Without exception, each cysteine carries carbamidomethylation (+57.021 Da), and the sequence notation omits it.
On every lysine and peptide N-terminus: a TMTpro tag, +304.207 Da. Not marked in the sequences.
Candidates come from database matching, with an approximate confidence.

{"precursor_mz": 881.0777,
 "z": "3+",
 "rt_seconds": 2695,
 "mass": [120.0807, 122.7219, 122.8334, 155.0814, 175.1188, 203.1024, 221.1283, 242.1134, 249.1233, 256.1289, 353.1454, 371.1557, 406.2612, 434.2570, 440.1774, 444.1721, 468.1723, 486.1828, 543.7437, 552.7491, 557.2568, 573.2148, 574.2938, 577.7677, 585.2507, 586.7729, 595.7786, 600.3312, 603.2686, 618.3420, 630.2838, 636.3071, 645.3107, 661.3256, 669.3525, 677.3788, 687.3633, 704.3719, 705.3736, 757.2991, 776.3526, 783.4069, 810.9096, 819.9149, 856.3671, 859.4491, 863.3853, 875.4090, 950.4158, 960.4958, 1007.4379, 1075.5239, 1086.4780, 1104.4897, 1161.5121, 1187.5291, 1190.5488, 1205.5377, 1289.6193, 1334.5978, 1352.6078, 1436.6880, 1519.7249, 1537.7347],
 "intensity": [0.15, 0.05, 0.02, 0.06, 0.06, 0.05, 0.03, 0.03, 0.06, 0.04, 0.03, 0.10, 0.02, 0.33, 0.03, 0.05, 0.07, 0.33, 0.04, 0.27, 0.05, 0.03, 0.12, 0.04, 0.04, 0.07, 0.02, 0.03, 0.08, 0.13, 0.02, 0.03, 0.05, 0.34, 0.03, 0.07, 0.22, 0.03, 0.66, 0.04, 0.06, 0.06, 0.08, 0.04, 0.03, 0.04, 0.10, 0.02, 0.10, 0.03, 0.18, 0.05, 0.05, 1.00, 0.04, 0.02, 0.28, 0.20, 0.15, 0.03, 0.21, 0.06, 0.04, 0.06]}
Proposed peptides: {"EPSSPGTDDVFTPGSSDSPSSQR": 0.99}
Mods: only the fixed ones
Theoretical neutral mass: 2640.2112 Da
Explained intensity: 87%
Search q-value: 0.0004
Order not shown by the fragments: P2-S3, P5-G6, P19-Q22
Peaks accounted for:
ion	m/z
immonium F	120.0807
internal-PG	155.0814
y1	175.1188
internal-FT-CO	221.1283
internal-SPG	242.1134
internal-FT	249.1233
internal-PGT	256.1289
internal-PGTD	371.1557
a1	406.2612
b1	434.2570
internal-PGSSD	444.1721
internal-PGTDD	486.1828
y11-H2O 2+	543.7437
y11 2+	552.7491
y5	574.2938
internal-PGTDDV	585.2507
b3-H2O	600.3312
y12 2+	603.2686
b3	618.3420
y6	661.3256
a4	677.3788
b4-H2O	687.3633
b4	705.3736
y7	776.3526
b6	859.4491
y8	863.3853
precursor-NH3 3+	875.4090
y9	950.4158
b7	960.4958
y10	1007.4379
b8	1075.5239
y11-H2O	1086.4780
y11	1104.4897
y12-H2O	1187.5291
b9	1190.5488
y12	1205.5377
b10	1289.6193
y13-H2O	1334.5978
y13	1352.6078
b11	1436.6880
b12-H2O	1519.7249
b12	1537.7347

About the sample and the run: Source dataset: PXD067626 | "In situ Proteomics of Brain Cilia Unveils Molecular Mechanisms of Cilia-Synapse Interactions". The origin of the sample is Mus musculus. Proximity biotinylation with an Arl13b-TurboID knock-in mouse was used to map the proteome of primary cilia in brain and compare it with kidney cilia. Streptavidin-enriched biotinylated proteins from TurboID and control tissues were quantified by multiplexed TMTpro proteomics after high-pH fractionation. Sample conditions: extract: streptavidin-enriched biotinylated proteins; fraction: fraction 1. The peptides come from proteins digested with trypsin. MS2 fragmentation method: HCD.